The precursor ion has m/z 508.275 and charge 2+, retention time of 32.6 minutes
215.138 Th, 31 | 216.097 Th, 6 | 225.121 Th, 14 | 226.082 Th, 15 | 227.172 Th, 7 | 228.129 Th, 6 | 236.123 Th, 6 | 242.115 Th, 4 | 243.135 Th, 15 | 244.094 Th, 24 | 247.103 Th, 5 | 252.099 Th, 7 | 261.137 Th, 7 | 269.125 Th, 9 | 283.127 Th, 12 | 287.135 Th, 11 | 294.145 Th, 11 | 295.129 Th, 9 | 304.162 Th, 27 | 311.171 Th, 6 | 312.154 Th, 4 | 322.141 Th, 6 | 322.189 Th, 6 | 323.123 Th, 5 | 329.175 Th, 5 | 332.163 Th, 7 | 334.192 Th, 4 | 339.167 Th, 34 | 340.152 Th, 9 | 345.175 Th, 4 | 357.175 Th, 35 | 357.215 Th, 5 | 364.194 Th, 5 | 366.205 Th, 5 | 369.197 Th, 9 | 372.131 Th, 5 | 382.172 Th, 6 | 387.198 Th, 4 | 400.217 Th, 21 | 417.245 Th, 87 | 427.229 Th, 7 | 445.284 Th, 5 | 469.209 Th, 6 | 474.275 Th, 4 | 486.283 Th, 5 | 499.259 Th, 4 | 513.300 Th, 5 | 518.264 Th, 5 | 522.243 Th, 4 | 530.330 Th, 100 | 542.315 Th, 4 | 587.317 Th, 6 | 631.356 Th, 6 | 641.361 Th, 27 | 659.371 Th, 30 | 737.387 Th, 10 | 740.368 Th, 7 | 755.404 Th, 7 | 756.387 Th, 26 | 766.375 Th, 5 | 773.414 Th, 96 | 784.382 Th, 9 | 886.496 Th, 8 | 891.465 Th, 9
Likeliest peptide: EINEIIER [confident]
Matched intensity: 70%
Cleavages seen: 6 of 7
Neutral mass: 1014.535 Da
Ions assigned: 215.138 a(2) | 216.097 int(NE-28) | 225.121 b(2)-18 | 226.082 int(NE-18) | 243.135 b(2) | 244.094 int(NE) | 287.135 y(2)-17 | 304.162 y(2) | 339.167 b(3)-18 | 340.152 b(3)-17 | 357.175 b(3) | 400.217 y(3)-17 | 417.245 y(3) | 513.300 y(4)-17 | 530.330 y(4) | 641.361 y(5)-18 | 659.371 y(5) | 755.404 y(6)-18 | 756.387 y(6)-17 | 773.414 y(6) | 886.496 y(7)

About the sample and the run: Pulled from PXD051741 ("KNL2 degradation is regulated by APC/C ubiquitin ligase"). Origin (species): Arabidopsis thaliana. Recorded for this sample: extract: IgG bead affinity purification, in-gel tryptic digest. Digest: trypsin. For these measurements the instrument was maXis.